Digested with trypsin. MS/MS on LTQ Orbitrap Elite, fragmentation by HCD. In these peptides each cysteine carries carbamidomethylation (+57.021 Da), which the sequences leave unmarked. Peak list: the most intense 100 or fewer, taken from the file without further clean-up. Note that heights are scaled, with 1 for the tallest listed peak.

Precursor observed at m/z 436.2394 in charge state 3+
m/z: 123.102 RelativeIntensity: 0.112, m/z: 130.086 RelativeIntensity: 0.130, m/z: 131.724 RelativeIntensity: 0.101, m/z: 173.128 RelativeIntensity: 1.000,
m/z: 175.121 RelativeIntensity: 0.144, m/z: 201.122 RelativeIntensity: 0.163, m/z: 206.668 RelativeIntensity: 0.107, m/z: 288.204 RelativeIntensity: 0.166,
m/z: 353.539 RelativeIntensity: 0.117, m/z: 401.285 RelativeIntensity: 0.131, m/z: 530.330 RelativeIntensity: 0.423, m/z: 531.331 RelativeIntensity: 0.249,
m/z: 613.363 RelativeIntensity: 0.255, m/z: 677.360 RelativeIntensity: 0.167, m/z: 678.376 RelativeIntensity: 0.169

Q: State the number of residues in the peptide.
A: 11 residues in total.

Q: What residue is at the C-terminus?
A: Arginine, i.e. R.

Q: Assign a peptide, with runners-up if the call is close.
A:
1) SLTTNIM(+15.99)EILR (very strong)

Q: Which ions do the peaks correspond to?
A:
173.128,a2
530.330,y4
613.363,y5-CH4SO
531.331,y4 13C
677.360,y5
288.204,y2
201.122,b2
175.121,y1
401.285,y3

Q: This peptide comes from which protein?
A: Fibrinogen alpha chain (FGA, P02671), residues 104 to 114.

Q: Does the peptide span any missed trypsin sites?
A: Count: 0.

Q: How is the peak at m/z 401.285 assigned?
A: The signal at m/z 401.285 is annotated y3: the last 3 residues (ILR), charge 1+.